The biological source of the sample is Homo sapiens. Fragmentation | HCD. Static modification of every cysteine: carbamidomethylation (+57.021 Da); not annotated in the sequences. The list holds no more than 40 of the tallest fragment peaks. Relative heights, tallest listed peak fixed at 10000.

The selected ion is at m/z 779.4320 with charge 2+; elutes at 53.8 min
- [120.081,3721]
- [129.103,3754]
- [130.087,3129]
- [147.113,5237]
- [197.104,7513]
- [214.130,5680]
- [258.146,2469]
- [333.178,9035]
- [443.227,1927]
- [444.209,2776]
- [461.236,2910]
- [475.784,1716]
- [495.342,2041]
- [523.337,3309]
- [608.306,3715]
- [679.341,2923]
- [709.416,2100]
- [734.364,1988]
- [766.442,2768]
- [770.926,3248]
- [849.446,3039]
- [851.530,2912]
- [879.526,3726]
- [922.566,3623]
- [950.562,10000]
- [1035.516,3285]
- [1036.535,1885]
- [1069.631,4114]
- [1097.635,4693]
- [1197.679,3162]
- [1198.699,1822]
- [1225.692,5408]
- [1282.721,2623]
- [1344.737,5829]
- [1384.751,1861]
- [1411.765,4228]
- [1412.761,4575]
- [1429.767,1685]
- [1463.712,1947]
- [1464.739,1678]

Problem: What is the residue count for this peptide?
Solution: Length: 14 residues.

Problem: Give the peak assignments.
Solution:
* 120.08 = imm. F
* 129.10 = y1-H2O
* 130.09 = y1-NH3
* 147.11 = y1
* 197.10 = b2-NH3
* 214.13 = b2
* 258.15 = y2-H2O
* 333.18 = y3
* 443.23 = y4-H2O
* 444.21 = y4-NH3
* 461.24 = y4
* 475.78 = b9++
* 495.34 = a5
* 523.34 = b5
* 608.31 = y5
* 679.34 = y6
* 709.42 = b6
* 766.44 = b7
* 770.93 = precursor-NH3++
* 849.45 = y8
* 851.53 = a8
* 879.53 = b8
* 922.57 = a9
* 950.56 = b9
* 1035.52 = y9
* 1069.63 = a10
* 1097.64 = b10
* 1225.69 = b11
* 1282.72 = b12
* 1344.74 = y12
* 1411.77 = b13
* 1412.76 = b13 isotope

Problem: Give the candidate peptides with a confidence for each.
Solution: GRPIVWGLAFQGEK
Certainty: confident, 99%
Close rivals: nothing close

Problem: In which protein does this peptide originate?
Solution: 2-Hydroxyacid oxidase 1 (HAO1, Q9UJM8), residues 314 to 327.

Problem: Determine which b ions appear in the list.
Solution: b2, b5, b6, b7, b8, b9, b10, b11, b12 and b13.